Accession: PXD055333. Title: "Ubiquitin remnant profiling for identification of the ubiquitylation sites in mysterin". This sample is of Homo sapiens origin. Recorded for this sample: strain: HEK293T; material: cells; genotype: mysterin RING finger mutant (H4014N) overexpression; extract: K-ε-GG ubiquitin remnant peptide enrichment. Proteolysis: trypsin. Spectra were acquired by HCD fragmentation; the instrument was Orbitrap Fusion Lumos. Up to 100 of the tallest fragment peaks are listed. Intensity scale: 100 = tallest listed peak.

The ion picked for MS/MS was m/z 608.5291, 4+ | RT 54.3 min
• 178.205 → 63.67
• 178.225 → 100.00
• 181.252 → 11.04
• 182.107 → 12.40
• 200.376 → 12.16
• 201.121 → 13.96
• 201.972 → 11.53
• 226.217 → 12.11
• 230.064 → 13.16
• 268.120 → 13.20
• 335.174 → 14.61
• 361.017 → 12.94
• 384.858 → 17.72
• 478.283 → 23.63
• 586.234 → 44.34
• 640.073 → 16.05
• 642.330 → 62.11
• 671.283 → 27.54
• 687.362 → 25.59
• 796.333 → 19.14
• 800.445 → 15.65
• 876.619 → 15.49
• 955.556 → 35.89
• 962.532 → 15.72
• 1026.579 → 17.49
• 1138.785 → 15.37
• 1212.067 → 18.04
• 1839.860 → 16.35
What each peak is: 586.23 [y10++], 671.28 [y12++ +GI], 796.33 [y14++ +SY]
First choice: QC[+57.0215]PLK[+114.0429]VSYGIGDEEHDQEGR (0.60)